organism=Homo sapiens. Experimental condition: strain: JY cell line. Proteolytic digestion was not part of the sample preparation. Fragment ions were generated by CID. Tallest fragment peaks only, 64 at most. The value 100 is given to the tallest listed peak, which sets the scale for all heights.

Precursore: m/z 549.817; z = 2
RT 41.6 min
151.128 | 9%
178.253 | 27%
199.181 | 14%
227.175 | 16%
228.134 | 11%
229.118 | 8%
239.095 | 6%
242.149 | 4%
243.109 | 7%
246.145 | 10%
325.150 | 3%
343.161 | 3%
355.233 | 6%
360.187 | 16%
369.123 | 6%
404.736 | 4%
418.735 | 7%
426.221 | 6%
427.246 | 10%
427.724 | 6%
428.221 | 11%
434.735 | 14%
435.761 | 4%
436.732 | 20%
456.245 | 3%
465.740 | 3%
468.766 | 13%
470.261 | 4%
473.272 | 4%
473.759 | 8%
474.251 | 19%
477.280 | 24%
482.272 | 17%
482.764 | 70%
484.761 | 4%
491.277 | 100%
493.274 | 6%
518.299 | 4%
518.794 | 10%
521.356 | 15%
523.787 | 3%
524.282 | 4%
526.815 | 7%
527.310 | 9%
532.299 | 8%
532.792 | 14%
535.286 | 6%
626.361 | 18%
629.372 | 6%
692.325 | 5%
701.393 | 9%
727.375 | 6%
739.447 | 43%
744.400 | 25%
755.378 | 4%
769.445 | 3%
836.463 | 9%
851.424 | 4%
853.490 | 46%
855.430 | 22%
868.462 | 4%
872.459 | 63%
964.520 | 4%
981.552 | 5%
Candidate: ILQDRLNQV
Confidence in the match: firm
Elemental formula: C47H83N15O15
Monoisotopic mass: 1097.6193 Da
Intensity explained: 70%
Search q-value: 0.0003
Source protein: Cell division control protein 6 homolog (CDC6, Q99741)
Protein positions: 354-362
Residues whose order the peaks leave open: none
Explained peaks: 246.145 -> y2, 360.187 -> y3, 473.272 -> y4, 629.372 -> y5, 744.400 -> y6, 872.459 -> y7, 436.732 -> y7++, 493.274 -> y8++, 227.175 -> b2, 355.233 -> b3, 470.261 -> b4, 626.361 -> b5, 739.447 -> b6, 853.490 -> b7, 427.246 -> b7++, 981.552 -> b8, 491.277 -> b8++, 228.134 -> y2-H2O, 229.118 -> y2-NH3, 343.161 -> y3-NH3, 456.245 -> y4-NH3, 727.375 -> y6-NH3, 855.430 -> y7-NH3, 427.724 -> y7-H2O++, 428.221 -> y7-NH3++, 484.761 -> y8-NH3++, 836.463 -> b7-NH3, 418.735 -> b7-NH3++, 964.520 -> b8-NH3, 482.272 -> b8-H2O++, 482.764 -> b8-NH3++, 199.181 -> a2, 242.149 -> internal LQ, 243.109 -> internal NQ